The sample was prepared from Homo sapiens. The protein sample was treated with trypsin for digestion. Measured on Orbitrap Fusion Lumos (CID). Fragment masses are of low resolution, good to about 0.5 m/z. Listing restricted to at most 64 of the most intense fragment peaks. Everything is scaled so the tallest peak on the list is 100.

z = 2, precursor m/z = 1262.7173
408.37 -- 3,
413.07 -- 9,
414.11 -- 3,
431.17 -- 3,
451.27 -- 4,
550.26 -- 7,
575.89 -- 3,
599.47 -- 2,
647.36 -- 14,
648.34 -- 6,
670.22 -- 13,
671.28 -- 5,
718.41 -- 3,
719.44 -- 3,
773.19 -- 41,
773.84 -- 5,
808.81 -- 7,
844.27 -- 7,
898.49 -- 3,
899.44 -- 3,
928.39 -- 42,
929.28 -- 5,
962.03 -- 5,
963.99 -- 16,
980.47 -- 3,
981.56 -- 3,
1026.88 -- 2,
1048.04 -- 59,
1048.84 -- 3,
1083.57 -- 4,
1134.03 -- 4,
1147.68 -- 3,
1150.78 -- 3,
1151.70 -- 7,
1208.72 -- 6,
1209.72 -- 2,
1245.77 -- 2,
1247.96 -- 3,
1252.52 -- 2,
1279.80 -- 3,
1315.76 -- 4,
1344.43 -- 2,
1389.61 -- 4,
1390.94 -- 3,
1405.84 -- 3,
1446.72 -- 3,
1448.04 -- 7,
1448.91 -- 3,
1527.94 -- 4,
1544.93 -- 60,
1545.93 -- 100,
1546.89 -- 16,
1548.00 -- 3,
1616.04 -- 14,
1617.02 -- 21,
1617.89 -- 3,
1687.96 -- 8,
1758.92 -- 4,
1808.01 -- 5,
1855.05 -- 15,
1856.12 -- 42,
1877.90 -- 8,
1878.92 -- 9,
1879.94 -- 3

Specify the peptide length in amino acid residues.
Number of residues: 20.

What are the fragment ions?
y1 +K[TMTpro] at 451.27, y2 +V at 550.26, y3 +P at 647.36, y4 +A at 718.41, y5 +K[TMTpro] at 1150.78, y6 +E at 1279.80, y9 +PPA at 1544.93, y10 +A at 1616.04, y13 +PAA at 1855.05, y13^2 at 928.39, y14^2 +A at 963.99, y16^2 +PA at 1048.04, b4 at 431.17, b7 +PAA at 670.22, b11 at 980.47, b17 at 1877.90, y9-NH3 at 1527.94, b4-H2O at 413.07, y3+i at 648.34, b7+i at 671.28, b17+i at 1878.92

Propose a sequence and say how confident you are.
[Acetyl]-SETAPAAPAAAPPAEK[TMTpro]APVK[TMTpro] - near certain

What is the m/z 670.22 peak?
You are looking at b7 at m/z 670.22, which corresponds to the first 7 residues (SETAPAA), charge 1+.

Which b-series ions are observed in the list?
b4, b7, b11 and b17.